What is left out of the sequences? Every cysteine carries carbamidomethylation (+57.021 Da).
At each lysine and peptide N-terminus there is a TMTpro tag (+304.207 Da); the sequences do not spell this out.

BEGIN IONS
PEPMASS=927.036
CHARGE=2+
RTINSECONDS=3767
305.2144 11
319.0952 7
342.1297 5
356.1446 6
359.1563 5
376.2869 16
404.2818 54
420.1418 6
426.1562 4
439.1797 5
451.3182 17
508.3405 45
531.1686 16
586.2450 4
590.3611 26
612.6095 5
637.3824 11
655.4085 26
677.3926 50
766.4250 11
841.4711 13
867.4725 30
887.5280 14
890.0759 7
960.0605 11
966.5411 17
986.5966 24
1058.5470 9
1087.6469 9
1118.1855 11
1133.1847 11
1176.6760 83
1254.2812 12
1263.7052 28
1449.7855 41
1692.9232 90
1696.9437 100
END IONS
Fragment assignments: {"1176.6760": "y8", "404.2818": "b1", "677.3926": "b3", "508.3405": "y2", "1449.7855": "y10", "867.4725": "y5", "1263.7052": "y9", "590.3611": "b2", "986.5966": "b6", "451.3182": "y1", "966.5411": "y6", "376.2869": "a1", "887.5280": "b5", "305.2144": "whole tag", "766.4250": "y4", "637.3824": "y3", "1087.6469": "b7"}
Possible sequences: {"VWSPLVTEEGK": 0.99}
PTMs: only the fixed ones | Chemical formula: C73[13C]14H139N15[15N]4O24 | Theoretical neutral mass: 1852.0591 Da | Matched intensity: 58% | Cleavages seen: 9 of 10 | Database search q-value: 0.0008 | Source protein: PDZ and LIM domain protein 1 (PDLIM1, O00151) | Organism: Homo sapiens | Order not shown by the fragments: P4-L5

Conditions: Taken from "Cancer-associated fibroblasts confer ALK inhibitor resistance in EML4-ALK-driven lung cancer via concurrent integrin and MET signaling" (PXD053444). Sample source (organism): Homo sapiens. Sample conditions: run type: fraction series; extract: whole proteome (no phospho-enrichment); tmt channels: vehicle (DMSO) or ALK inhibitor (AL1), monoculture or coculture with fibroblasts, 4 replicates each; fraction: 19. Digestion was done with trypsin. Run on Q Exactive.